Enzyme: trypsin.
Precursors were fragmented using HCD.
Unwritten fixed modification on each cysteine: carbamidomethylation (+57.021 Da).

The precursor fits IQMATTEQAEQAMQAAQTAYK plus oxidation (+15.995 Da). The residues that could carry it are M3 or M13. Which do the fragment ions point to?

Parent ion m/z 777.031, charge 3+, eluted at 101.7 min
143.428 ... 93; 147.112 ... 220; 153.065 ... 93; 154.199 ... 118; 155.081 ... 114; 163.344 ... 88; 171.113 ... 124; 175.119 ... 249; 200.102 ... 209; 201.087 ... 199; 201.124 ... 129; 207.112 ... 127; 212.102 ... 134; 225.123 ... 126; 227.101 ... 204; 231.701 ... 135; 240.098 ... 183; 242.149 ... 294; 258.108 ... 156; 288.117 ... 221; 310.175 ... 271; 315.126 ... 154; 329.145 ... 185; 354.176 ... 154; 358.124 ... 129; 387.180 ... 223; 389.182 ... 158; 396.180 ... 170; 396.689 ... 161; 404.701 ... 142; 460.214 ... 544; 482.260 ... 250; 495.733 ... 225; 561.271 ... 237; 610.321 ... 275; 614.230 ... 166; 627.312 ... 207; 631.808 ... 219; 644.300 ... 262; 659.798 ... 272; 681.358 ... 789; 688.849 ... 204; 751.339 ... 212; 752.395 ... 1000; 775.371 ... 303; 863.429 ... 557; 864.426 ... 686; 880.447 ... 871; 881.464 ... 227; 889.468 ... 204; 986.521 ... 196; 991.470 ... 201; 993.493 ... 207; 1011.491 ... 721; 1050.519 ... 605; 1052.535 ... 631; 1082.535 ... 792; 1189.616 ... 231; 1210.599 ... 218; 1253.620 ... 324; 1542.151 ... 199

IQM[+15.9949]ATTEQAEQAMQAAQTAYK, with M3 as the site. Looking at b4 at 460.214, y9 at 1011.491 and y10 at 1082.535, the match is with M3, not with M13.

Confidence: 99%
Interpreted peaks: {"y1": 147.112, "int(QA)": 200.102, "int(AE)": 201.087, "b2-NH3": 225.123, "int(EQ-H2O)": 240.098, "b2": 242.149, "int(EQ)": 258.108, "y2": 310.175, "int(EQA)": 329.145, "b3": 389.182, "b4": 460.214, "y4": 482.260, "b5": 561.271, "y5": 610.321, "b6-H2O": 644.300, "y6": 681.358, "y7": 752.395, "y8-NH3": 863.429, "y8": 880.447, "y9-H2O": 993.493, "y9": 1011.491, "y10": 1082.535, "y11": 1210.599}